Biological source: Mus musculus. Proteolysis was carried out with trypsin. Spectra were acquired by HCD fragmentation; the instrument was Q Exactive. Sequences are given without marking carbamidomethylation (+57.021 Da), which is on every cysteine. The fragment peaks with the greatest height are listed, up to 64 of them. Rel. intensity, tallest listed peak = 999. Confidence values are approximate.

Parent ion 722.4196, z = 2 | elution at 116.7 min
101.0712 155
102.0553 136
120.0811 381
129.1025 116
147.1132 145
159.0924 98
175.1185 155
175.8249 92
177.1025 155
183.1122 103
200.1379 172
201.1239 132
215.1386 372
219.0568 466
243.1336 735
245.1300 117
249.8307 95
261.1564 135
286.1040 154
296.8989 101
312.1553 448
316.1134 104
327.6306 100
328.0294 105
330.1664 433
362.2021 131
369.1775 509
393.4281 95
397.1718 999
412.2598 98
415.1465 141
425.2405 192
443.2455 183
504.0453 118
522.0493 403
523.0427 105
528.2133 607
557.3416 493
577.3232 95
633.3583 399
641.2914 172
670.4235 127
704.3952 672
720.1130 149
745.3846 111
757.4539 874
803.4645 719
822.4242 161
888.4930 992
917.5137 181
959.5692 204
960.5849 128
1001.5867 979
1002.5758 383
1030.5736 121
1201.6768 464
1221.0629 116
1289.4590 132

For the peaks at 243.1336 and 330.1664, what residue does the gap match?
gap=87.0328; residue=serine (S); residue mass=87.0320

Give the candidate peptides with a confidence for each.
1. IESILMSLPLTAR	0.99

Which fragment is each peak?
[(102.0553, "immonium E"), (175.1185, "y1"), (215.1386, "a2"), (243.1336, "b2"), (312.1553, "b3-H2O"), (330.1664, "b3"), (425.2405, "b4-H2O"), (443.2455, "b4"), (557.3416, "y5"), (670.4235, "y6"), (757.4539, "y7"), (888.4930, "y8"), (1001.5867, "y9"), (1201.6768, "y11")]

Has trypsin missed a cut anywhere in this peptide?
None.